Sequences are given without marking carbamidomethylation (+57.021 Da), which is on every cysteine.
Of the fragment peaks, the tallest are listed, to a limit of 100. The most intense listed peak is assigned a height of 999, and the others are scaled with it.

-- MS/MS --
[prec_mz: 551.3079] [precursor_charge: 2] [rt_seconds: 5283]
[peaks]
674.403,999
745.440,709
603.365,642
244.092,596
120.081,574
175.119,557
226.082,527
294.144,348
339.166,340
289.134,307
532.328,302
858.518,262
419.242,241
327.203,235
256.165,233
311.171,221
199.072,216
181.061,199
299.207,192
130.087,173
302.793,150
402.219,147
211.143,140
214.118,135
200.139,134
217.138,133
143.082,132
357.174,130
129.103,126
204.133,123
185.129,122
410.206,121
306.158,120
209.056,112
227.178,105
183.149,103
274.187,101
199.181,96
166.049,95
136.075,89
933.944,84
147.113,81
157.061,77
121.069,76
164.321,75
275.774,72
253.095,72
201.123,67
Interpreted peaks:
AA internal: 143.082
y1+: 175.119
LA internal: 185.129
AAA internal: 214.118
b2-H2O+: 226.082
b2+: 244.092
LAA internal: 256.165
y2-NH3+: 289.134
y2+: 306.158
LAAA internal: 327.203
b3-H2O+: 339.166
b3+: 357.174
y3-NH3+: 402.219
b4-H2O+: 410.206
y3+: 419.242
y4+: 532.328
y5+: 603.365
y6+: 674.403
y7+: 745.440
y8+: 858.518
Matches: {"ENLAAAIIMR": "99%"}
Molecular formula: C47H84N14O14S; Calculated mass: 1100.6012 Da; Bond coverage: 8 of 9; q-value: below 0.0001; From protein: Ribosomal RNA large subunit methyltransferase K/L (rlmL, B4EVC6); Species: Proteus mirabilis; Order not shown by the fragments: E1-N2

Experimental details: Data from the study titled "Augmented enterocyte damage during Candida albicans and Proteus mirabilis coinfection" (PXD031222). Organisms in this study: Candida albicans and Proteus mirabilis HI4320. Sample conditions: strain: HI4320; medium: KBM cell culture medium; treatment: none (unconditioned medium); time: 5 h. The protein sample was treated with trypsin for digestion. Instrument of acquisition: Q Exactive HF.